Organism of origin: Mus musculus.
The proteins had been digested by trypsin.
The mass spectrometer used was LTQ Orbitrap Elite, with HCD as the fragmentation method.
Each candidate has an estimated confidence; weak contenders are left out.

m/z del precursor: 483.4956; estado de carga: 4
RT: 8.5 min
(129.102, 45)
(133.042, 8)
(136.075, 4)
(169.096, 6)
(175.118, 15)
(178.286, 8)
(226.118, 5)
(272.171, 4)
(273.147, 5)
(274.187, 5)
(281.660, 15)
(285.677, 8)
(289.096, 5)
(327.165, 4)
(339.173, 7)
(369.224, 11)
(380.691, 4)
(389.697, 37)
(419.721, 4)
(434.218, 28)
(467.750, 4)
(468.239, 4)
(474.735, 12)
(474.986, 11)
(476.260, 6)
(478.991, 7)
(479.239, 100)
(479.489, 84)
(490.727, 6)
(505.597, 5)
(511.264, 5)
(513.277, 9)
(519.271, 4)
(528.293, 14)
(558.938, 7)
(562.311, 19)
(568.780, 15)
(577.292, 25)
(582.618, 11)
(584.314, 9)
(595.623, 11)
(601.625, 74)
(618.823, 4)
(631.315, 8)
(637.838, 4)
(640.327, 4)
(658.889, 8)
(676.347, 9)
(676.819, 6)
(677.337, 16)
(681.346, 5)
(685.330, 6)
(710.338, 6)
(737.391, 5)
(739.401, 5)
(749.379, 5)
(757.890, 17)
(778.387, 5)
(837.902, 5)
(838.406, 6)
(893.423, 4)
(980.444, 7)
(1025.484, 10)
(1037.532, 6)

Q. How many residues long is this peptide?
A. 17 amino acid residues.

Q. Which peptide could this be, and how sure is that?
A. KGAC[+57.0215]PRPAISDTDKC[+57.0215]VR
Reliability: near certain
Other contenders: none found

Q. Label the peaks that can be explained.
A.
m/z 479.239: parent-NH3 4+
m/z 479.489: parent-NH3 4+ isotope
m/z 601.625: y16 3+
m/z 389.697: y6 2+
m/z 434.218: y3
m/z 577.292: b11 2+
m/z 562.311: y4
m/z 757.890: y13 2+
m/z 677.337: y5
m/z 281.660: y4 2+
m/z 175.118: y1
m/z 568.780: b11-NH3 2+
m/z 582.618: y15 3+
m/z 133.042: imm(C(cam))
m/z 631.315: y11 2+
m/z 339.173: y5 2+
m/z 558.938: y14 3+
m/z 478.991: parent-H2O 4+
m/z 980.444: y8
m/z 685.330: b13 2+
m/z 169.096: b2-NH3
m/z 476.260: b9 2+
m/z 838.406: y14 2+ isotope
m/z 676.819: b13-NH3 2+
m/z 490.727: y8 2+
m/z 273.147: y4-NH3 2+
m/z 837.902: y14 2+
m/z 289.096: internal-GAC[+57.0215]
m/z 749.379: b14 2+
m/z 505.597: y13 3+
m/z 778.387: y6
m/z 274.187: y2
m/z 511.264: b10-NH3 2+
m/z 467.750: b9-NH3 2+
m/z 380.691: y6-H2O 2+
m/z 419.721: b8 2+
m/z 327.165: b6-NH3 2+
Probably co-isolated: VDAKPEVQSQPPR [z=3] - y2 272.171, y3 369.224, y5 584.314, b6 640.327, b7 739.401, y9 1037.532